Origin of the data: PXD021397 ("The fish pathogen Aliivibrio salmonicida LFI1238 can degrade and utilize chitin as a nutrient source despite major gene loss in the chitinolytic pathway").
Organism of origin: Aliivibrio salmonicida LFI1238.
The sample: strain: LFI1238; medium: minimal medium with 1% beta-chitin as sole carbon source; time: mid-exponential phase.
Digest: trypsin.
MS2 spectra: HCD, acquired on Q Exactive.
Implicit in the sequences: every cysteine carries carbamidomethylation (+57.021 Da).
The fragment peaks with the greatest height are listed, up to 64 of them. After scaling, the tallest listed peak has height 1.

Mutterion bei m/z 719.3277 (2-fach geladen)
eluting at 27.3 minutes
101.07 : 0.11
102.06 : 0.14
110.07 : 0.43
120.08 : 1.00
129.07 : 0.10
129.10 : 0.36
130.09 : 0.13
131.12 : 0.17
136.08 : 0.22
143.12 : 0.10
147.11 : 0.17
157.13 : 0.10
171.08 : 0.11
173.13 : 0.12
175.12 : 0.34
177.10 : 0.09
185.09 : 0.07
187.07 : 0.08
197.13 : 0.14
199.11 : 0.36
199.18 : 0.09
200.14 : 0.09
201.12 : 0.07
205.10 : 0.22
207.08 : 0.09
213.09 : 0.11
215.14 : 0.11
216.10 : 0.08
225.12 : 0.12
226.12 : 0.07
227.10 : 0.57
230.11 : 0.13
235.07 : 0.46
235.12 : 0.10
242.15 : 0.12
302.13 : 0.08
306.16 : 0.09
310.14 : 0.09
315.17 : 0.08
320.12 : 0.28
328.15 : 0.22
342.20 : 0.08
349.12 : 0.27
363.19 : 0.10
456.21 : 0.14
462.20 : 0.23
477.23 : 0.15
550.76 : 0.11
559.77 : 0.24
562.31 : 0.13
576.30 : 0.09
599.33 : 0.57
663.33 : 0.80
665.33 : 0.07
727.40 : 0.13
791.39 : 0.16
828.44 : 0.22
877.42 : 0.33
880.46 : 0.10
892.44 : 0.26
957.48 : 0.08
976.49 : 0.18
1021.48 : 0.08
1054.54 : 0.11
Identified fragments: y1 at 175.12 | y2 at 306.16 | y5 at 663.33 | y6 at 791.39 | y7 at 892.44 | y8 at 1021.48 | y9^2 at 559.77 | b2 at 205.10 | b3 at 320.12 | y5-CH4SO at 599.33 | y6-CH4SO at 727.40 | y7-CH4SO at 828.44 | y8-CH4SO at 957.48 | y9-CH4SO at 1054.54 | y9-H2O^2 at 550.76 | a2 at 177.10 | int PET-H2O at 310.14 | int PET at 328.15 | int PETQ at 456.21 | Imm-Q at 101.07 | Imm-E at 102.06 | Imm-F at 120.08
Call: FGDPETQPIM(ox)MR
Probability: 90%
Not ruled out: FGDPETQPIMM(ox)R, probability 5%
Localization is not certain.
Chemical formula: C61H96N16O20S2
Monoisotopic mass: 1436.6428 Da
Intensity explained: 45%
Order not fixed by the main ion series: F1-G2, P8-M10